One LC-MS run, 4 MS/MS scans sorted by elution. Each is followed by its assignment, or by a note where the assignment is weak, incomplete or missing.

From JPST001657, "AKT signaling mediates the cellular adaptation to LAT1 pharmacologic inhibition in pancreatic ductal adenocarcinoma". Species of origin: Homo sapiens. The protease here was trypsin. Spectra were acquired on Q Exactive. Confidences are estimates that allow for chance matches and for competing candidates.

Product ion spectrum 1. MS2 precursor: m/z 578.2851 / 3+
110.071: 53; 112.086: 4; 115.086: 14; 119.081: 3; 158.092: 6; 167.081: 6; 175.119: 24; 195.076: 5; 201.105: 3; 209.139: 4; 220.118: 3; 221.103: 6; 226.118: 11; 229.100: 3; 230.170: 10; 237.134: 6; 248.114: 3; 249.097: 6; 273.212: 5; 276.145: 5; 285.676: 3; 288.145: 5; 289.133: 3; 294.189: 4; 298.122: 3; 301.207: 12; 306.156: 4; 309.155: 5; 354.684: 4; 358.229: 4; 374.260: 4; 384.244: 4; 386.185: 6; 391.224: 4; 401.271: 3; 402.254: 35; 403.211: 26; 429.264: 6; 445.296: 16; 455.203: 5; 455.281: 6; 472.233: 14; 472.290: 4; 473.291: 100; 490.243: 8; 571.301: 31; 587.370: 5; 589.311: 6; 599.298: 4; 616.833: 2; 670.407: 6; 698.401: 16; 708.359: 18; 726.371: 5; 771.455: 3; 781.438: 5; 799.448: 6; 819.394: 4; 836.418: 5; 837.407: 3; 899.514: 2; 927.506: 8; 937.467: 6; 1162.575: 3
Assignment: (tmt)-ATAPQTQHVS(ph)PMR
Certainty: firm
Mods: a TMT 6/10/11-plex tag on the N-terminus and phosphorylation on S10 | Chemical formula: C67[13C]4H119N21[15N]O24PS
Matched peaks:
473.291 b3
110.071 immonium H
402.254 b2
571.301 y5-H3PO4
403.211 y3
175.119 y1
708.359 y6-H3PO4
445.296 a3
698.401 b5
472.233 y4-H3PO4
301.207 b1
226.118 int PQ
230.170 intact tag
927.506 b7
937.467 y8-H3PO4
799.448 b6
670.407 a5
237.134 int HV
386.185 y3-NH3
455.281 b3-H2O
158.092 y1-NH3
836.418 y7-H3PO4
273.212 a1
781.438 b6-H2O
306.156 y2
209.139 int HV-CO
112.086 immonium R-NH3
384.244 b2-H2O
374.260 a2
354.684 y6-H3PO4²⁺
1162.575 y10-H3PO4
201.105 int PM-CO
289.133 y2-NH3
771.455 a6
229.100 int PM
899.514 a7
616.833 b10-H3PO4²⁺

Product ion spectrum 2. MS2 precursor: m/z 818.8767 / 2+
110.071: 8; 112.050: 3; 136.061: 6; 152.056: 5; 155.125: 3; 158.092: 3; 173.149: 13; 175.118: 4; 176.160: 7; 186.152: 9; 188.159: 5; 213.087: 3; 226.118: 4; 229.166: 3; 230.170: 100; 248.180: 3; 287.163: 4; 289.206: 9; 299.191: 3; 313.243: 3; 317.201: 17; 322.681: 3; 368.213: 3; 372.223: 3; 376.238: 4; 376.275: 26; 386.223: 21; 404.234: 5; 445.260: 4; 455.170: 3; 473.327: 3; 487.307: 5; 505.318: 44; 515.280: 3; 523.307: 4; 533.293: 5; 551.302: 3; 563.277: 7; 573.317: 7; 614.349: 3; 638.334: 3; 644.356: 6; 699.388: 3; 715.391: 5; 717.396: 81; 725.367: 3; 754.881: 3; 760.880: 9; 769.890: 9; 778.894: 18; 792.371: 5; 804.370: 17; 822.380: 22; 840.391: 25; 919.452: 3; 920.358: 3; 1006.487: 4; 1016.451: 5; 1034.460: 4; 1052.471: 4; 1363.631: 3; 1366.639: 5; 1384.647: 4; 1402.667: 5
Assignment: (tmt)-SSFSS(ph)DPDEK(tmt)
Certainty: tentative
Alternative assignments: (tmt)-SSFS(ph)SDPDEK(tmt) (speculative)
Localization is not certain.
Matched peaks under the best match:
230.170 intact tag
717.396 y4
505.318 y2
376.275 y1
822.380 b6-H3PO4
386.223 b2-H2O
317.201 b1
769.890 precursor-H3PO4²⁺
289.206 a1
404.234 b2
487.307 y2-H2O
533.293 b3-H2O
523.307 a3
376.238 a2
1034.460 b8-H3PO4
638.334 b4
699.388 y4-H2O
213.087 int DP
920.358 b6
551.302 b3

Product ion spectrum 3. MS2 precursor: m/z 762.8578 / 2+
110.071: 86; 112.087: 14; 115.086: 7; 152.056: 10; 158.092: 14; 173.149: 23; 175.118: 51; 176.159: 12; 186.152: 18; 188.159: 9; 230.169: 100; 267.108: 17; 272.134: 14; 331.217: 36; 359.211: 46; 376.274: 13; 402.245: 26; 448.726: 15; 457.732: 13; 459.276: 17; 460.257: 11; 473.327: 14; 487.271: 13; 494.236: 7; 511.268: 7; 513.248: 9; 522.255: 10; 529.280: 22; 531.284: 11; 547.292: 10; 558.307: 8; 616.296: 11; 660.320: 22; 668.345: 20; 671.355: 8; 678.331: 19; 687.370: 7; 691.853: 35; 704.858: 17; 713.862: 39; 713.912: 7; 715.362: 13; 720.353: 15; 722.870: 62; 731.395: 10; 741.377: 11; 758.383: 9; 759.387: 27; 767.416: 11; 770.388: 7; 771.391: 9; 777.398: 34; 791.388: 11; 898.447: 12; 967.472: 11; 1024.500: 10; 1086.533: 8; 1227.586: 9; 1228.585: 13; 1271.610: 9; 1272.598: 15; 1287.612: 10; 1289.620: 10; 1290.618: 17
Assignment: (tmt)-ETS(ph)MVHELNR
Certainty: firm
Mods: a TMT 6/10/11-plex tag on the N-terminus and phosphorylation on S3 | Chemical formula: C57[13C]4H103N17[15N]O23PS
Matched peaks:
230.169 intact tag
110.071 immonium H
175.118 y1
359.211 b1
713.862 precursor-H3PO4²⁺
331.217 a1
759.387 b5-H3PO4
402.245 y3
529.280 b3-H3PO4
660.320 b4-H3PO4
668.345 y5
267.108 int HE
448.726 b6-H3PO4²⁺
272.134 y2-NH3
112.087 immonium R-NH3
158.092 y1-NH3
898.447 y7
967.472 y8-H3PO4
460.257 b2
767.416 y6
531.284 y4
513.248 b7-H3PO4²⁺
494.236 int HELN

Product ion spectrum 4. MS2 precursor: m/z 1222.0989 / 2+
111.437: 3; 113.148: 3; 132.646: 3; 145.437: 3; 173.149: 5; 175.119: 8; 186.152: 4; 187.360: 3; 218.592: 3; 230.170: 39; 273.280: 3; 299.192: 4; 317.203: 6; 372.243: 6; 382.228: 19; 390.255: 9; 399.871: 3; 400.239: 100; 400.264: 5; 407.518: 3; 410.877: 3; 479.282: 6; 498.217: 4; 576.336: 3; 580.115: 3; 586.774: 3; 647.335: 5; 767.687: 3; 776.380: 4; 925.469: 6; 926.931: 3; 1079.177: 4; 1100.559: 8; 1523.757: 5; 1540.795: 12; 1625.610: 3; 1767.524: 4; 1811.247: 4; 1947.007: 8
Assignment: (tmt)-ST(ph)PPPNNLVNPVQELETER
Certainty: good
Mods: a TMT 6/10/11-plex tag on the N-terminus and phosphorylation on T2 | Chemical formula: C99[13C]4H169N27[15N]O38P
Matched peaks:
400.239 b2-H3PO4
230.170 intact tag
1540.795 y13
175.119 y1
1100.559 y9
317.203 b1
1523.757 y13-NH3
647.335 y5
776.380 y6
498.217 b2